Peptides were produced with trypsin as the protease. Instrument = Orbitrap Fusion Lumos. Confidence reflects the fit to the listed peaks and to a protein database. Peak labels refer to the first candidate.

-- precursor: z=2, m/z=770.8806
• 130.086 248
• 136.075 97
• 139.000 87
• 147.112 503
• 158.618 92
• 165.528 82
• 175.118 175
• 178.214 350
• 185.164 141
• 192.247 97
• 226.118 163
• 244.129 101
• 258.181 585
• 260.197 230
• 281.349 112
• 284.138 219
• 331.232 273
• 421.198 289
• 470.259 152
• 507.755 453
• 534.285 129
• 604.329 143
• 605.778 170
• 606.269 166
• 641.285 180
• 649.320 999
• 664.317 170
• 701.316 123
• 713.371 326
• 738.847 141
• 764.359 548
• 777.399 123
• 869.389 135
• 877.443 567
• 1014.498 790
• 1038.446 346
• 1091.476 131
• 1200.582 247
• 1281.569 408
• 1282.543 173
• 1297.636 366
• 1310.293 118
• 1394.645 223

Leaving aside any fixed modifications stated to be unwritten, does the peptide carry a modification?
Yes, carbamidomethylation on C7.

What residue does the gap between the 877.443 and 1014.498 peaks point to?
Here the gap is 137.055, a match for histidine (H) with its residue mass of 137.059.

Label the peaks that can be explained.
{"y1 +K": 147.112, "y2 +I": 260.197, "y3 +A": 331.232, "y6 +ASD": 604.329, "y7 +C(cam)": 764.359, "y8 +I": 877.443, "y9 +H": 1014.498, "y9²⁺": 507.755, "y10 +W": 1200.582, "y11 +P": 1297.636, "y11²⁺": 649.320, "y12²⁺ +K": 713.371, "b2 +DK": 244.129, "b5 +PWH": 664.317, "b6 +I": 777.399, "b11": 1281.569, "b11²⁺": 641.285, "b12 +I": 1394.645, "y1-NH3": 130.086, "b2-H2O": 226.118, "internal PW": 284.138, "internal PWH": 421.198, "internal PWHI": 534.285}

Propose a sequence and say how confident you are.
DKPWHIC(cam)ASDAIK (confidence 99%)

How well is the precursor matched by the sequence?
Against the calculated m/z of 770.8825, the error is -2.4 ppm.

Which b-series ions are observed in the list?
b2, b5, b6, b11 and b12.

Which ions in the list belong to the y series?
y1, y2, y3, y6, y7, y8, y9, y10, y11 and y12.